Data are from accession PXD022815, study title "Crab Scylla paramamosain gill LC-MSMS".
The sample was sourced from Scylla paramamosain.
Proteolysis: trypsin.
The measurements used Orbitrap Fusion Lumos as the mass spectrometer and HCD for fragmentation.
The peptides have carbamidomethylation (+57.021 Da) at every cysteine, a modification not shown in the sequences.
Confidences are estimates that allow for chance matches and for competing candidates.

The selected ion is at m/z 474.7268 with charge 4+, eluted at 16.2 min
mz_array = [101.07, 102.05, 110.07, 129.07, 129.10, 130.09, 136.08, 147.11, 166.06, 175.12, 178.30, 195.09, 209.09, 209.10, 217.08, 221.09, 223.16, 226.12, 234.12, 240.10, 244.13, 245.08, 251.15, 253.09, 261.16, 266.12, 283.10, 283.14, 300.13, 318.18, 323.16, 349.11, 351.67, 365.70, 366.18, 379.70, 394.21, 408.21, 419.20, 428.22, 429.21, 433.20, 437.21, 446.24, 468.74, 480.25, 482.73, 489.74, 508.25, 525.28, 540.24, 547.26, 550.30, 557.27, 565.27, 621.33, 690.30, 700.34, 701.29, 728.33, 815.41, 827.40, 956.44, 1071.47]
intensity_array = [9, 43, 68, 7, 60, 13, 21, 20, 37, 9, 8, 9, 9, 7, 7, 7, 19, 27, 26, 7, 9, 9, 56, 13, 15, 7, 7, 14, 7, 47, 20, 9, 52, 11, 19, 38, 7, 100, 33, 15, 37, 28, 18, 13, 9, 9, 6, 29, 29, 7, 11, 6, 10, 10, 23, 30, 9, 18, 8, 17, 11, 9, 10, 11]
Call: IHDAIAHGYVEDEQGNK
Match confidence: almost certain
PTMs: none | Formula: C81H122N24O29 | Precursor error: -1.5 ppm | Intensity explained: 64% | Backbone bonds with an ion: 13 of 16 | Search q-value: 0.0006 | Order not fixed by the main ion series: I1-H2, V10-E11, D12-E13
What each peak is: 147.11 y1; 261.16 y2; 318.18 y3; 446.24 y4; 690.30 y6; 251.15 b2; 366.18 b3; 437.21 b4; 550.30 b5; 621.33 b6; 379.70 b7^2; 815.41 b8; 408.21 b8^2; 489.74 b9^2; 129.10 y1-18; 130.09 y1-17; 244.13 y2-17; 428.22 y4-18; 429.21 y4-17; 557.27 y5-18; 419.20 b4-18; 223.16 a2; 195.09 internal HG; 209.10 internal AH; 217.08 internal ED-28; 221.09 internal GY; 245.08 internal ED; 253.09 internal HD; 266.12 internal AHG; 300.13 internal QGN; 101.07 immonium Q; 102.05 immonium E; 110.07 immonium H; 136.08 immonium Y